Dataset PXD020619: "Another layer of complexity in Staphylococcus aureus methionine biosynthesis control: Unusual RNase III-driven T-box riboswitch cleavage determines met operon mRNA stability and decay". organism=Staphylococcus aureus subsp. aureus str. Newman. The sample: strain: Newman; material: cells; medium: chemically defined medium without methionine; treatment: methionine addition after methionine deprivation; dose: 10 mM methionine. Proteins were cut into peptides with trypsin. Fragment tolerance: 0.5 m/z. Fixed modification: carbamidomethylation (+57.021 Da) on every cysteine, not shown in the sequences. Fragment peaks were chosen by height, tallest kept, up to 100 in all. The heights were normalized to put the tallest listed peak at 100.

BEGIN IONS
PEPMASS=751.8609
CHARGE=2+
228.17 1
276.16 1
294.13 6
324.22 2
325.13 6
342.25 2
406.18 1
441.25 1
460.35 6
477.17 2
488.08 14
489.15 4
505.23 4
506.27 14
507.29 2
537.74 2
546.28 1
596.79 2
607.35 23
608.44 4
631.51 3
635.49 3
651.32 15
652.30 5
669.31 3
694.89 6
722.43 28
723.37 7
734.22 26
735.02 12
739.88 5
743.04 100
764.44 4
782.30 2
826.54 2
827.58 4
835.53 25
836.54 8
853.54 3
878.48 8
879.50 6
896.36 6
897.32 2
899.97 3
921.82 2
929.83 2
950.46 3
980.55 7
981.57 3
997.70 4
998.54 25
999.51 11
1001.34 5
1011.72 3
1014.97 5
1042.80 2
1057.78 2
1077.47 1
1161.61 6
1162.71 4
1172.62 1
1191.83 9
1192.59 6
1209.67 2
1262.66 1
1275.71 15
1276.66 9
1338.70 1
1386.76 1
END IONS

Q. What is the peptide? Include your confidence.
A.
1. QVNYYIDTPDFK, almost certain

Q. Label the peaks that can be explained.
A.
| m/z | ion |
|---|---|
| 743.04 | precursor-H2O^2 |
| 722.43 | y6 |
| 998.54 | y8 |
| 835.53 | y7 |
| 607.35 | y5 |
| 651.32 | b5-NH3 |
| 1275.71 | y10 |
| 506.27 | y4 |
| 999.51 | y8 13C |
| 1276.66 | y10 13C |
| 878.48 | b7-H2O |
| 836.54 | y7 13C |
| 723.37 | y6 13C |
| 294.13 | y2 |
| 1161.61 | y9 |
| 896.36 | b7 |
| 325.13 | b3-NH3 |
| 652.30 | b5-NH3 13C |
| 608.44 | y5 13C |
| 764.44 | b6-NH3 |
| 1162.71 | y9 13C |
| 505.23 | b4 |
| 507.29 | y4 13C |
| 897.32 | b7 13C |
| 342.25 | b3 |
| 324.22 | b3-H2O |
| 228.17 | b2 |
| 1338.70 | b11-H2O |